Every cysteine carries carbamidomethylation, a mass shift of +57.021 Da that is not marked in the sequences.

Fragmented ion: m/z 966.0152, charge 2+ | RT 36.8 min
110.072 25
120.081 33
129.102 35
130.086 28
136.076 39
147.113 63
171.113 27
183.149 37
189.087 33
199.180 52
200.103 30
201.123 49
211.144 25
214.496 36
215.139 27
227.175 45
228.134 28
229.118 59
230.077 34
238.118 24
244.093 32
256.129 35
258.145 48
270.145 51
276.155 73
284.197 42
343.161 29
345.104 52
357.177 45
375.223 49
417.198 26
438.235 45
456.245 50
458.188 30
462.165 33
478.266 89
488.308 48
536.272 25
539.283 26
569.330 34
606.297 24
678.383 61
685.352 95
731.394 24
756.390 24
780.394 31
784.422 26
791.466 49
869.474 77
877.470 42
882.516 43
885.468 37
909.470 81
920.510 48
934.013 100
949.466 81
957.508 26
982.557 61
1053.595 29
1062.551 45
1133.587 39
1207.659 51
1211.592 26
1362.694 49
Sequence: IPGTSLTQAIAM(ox)QDLVEK (secure)
Modifications: oxidation on M12 | Chemical formula: C83H143N21O29S | Monoisotopic mass: 1930.0081 Da | Mass error: +4.0 ppm | Bond coverage: 13 of 17 | Precursor neutral mass: 1930.016 Da | Order taken from the database: G3-S5, T7-Q8, Q13-D14
Labelled peaks:
110.072 25 ?
120.081 33 ?
129.102 35 y1-H2O
130.086 28 y1-NH3
136.076 39 ?
147.113 63 y1
171.113 27 ?
183.149 37 a2
189.087 33 ?
199.180 52 ?
200.103 30 ?
201.123 49 ?
211.144 25 b2
214.496 36 ?
215.139 27 ?
227.175 45 ?
228.134 28 ?
229.118 59 ?
230.077 34 ?
238.118 24 internal PGT-H2O
244.093 32 ?
256.129 35 internal PGT
258.145 48 y2-H2O
270.145 51 ?
276.155 73 y2
284.197 42 ?
343.161 29 internal PGTS
345.104 52 ?
357.177 45 internal QDL
375.223 49 y3
417.198 26 ?
438.235 45 b5-H2O
456.245 50 b5
458.188 30 ?
462.165 33 internal AM(ox)QD
478.266 89 ?
488.308 48 y4
536.272 25 ?
539.283 26 ?
569.330 34 b6
606.297 24 ?
678.383 61 ?
685.352 95 ?
731.394 24 y6
756.390 24 ?
780.394 31 ?
784.422 26 ?
791.466 49 ?
869.474 77 b9
877.470 42 y17-CH4SO 2+
882.516 43 ?
885.468 37 y8-CH4SO
909.470 81 y17 2+
920.510 48 ?
934.013 100 p-CH4SO 2+
949.466 81 y8
957.508 26 p-NH3 2+
982.557 61 b10
1053.595 29 b11
1062.551 45 y9
1133.587 39 y10
1207.659 51 ?
1211.592 26 ?
1362.694 49 y12

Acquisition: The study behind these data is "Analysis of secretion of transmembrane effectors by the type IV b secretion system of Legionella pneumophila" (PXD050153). The origin of the sample is Legionella pneumophila. Digestion was done with trypsin. MS2 spectra: HCD, acquired on Q Exactive.